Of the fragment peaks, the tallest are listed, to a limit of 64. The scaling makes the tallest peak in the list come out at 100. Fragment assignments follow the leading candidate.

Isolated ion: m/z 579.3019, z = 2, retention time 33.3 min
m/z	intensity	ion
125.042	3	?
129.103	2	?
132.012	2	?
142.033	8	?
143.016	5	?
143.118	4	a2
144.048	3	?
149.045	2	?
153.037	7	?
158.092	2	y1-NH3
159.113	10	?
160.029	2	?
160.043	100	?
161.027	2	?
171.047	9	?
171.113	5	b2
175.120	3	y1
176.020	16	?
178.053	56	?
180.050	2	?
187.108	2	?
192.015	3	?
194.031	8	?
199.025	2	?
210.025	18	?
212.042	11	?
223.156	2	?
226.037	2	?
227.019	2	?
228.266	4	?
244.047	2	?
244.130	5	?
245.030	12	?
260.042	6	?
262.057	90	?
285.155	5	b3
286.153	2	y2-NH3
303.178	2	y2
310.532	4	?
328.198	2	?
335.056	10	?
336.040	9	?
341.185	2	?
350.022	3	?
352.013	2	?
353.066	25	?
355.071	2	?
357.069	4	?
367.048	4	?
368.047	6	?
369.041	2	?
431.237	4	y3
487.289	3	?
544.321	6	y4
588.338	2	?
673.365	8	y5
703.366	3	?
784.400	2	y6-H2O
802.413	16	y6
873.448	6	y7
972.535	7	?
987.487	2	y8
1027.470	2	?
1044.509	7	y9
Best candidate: LGNAEELQQR
Match confidence: 0.90
Modified residues: none
Calculated mass: 1156.5836 Da
Error: +4.8 ppm
Matched intensity: 13%
Bonds covered: 9 of 9
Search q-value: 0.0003
Neutral mass: 1156.589 Da
Looks chimeric with: SVGIVDTPDKK (2+), giving b2 187.108, b3 244.130, y4 487.289, y5 588.338, y6 703.366, y9 972.535

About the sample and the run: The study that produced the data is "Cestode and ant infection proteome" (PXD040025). This sample is of Temnothorax nylanderi origin. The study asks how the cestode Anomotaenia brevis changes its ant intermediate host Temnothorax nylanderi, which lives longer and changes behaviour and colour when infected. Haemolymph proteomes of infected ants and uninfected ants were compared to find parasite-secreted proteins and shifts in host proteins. The proteins were cleaved with trypsin. Instrument used: Q Exactive HF. Fragmentation used: HCD.